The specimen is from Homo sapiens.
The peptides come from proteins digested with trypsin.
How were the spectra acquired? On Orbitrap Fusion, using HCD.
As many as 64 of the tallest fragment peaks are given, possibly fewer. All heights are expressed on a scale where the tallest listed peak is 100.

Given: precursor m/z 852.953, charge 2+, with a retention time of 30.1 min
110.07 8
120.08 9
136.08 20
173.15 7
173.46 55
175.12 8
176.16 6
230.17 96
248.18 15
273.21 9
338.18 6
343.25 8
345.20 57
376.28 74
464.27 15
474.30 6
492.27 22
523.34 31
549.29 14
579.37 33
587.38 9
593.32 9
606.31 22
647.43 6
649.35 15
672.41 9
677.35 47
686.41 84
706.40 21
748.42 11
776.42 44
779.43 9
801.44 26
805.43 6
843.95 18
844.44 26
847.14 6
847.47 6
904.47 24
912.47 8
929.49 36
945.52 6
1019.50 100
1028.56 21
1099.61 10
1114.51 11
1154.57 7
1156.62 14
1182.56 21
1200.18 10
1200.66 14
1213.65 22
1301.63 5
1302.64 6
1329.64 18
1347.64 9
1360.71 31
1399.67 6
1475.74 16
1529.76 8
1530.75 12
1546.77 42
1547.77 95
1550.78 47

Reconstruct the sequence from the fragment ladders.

The precursor at m/z 852.953, charge 2+, has a neutral mass of 1703.891 Da.

y series, reading in from the C-terminus, initial value water plus a proton (19.018):
y1 376.28: +357.26 = K(+229.16)
y2 523.34: +147.06 = F
y3 686.41: +163.07 = Y
y4 801.44: +115.03 = D
y5 929.49: +128.05 = Q
y6 1028.56: +99.07 = V
y7 1099.61: +71.05 = A
y8 1156.62: +57.01 = G
y9 1213.65: +57.03 = G
y10 1360.71: +147.06 = F
Subtracting the last y ion from MH+: 344.19 = D with the terminal +229.16

For the b series, read from the N-terminus and start from a proton (1.007):
b1 345.20: +344.19 = D with the terminal +229.16
b2 492.27: +147.07 = F
b3 549.29: +57.02 = G
b4 606.31: +57.02 = G
b5 677.35: +71.04 = A
b6 776.42: +99.07 = V
b7 904.47: +128.05 = Q
b8 1019.50: +115.03 = D
b9 1182.56: +163.06 = Y
b10 1329.64: +147.08 = F
Whole peptide (MH+, less water) minus the last b ion: 357.25 = K(+229.16)

The matching peptide is [+229.1629]-DFGGAVQDYFK[+229.1629]; 1703.892 Da is its calculated mass.

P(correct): 0.99
Peak identities: y1 376.28, y2 523.34, y3 686.41, y4 801.44, y5 929.49, y6 1028.56, y7 1099.61, y8 1156.62, y9 1213.65, y10 1360.71, b1 345.20, b2 492.27, b3 549.29, b4 606.31, b5 677.35, b6 776.42, b7 904.47, b8 1019.50, b9 1182.56, b10 1329.64, y5-NH3 912.47, a2 464.27, a5 649.35, a6 748.42, a9 1154.57, a10 1301.63, prec-H2O++ 843.95, prec-NH3++ 844.44, Imm-F 120.08, Imm-Y 136.08, whole tag 230.17, a10 isotope 1302.64